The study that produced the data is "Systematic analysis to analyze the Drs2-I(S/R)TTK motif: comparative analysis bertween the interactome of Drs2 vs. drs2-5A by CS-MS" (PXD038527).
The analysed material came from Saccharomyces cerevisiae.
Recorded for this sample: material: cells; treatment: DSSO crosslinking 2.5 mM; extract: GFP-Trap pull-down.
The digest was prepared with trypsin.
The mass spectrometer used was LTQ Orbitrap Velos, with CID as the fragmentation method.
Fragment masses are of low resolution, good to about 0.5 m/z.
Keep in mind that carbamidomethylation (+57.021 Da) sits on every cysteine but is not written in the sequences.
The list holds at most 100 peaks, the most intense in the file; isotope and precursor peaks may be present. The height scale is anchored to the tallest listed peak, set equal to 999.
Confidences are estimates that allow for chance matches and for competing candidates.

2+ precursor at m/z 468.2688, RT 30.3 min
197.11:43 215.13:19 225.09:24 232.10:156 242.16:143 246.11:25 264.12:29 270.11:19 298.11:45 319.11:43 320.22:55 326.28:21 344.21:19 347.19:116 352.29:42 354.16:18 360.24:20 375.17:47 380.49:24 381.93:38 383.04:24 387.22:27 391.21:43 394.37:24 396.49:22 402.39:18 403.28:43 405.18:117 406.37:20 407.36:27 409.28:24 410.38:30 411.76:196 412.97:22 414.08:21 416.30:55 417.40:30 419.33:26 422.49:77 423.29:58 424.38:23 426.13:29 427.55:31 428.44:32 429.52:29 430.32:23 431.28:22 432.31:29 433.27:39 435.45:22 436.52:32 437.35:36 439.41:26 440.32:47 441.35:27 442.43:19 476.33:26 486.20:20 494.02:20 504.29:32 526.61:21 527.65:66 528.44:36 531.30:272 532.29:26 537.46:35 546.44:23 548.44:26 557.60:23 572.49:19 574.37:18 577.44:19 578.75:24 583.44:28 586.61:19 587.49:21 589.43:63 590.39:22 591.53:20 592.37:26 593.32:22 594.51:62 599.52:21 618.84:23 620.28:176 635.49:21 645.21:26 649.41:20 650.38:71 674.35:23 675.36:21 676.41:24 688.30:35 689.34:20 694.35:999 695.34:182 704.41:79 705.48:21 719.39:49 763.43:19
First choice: LKYALN[Deamidated]GR
Posterior probability: 99%
Mods: deamidation on N6 | Molecular formula: C42H70N12O12 | Error: -0.6 ppm | Matched intensity: 48% | Bond coverage: 6 of 7 | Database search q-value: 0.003 | Source protein: Small ribosomal subunit protein eS4B (RPS4B, P0CX36) | Order taken from the database: G7-R8
Ions assigned: y2 = 232.10; b2 = 242.16; y3 = 347.19; b3-H2O = 387.22; b3 = 405.18; b3 13C = 406.37; y7++ = 411.76; b4 = 476.33; y5 = 531.30; y5 13C = 532.29; b5 = 589.43; b5 13C = 590.39; y6 = 694.35; y6 13C = 695.34; b6 = 704.41; b6 13C = 705.48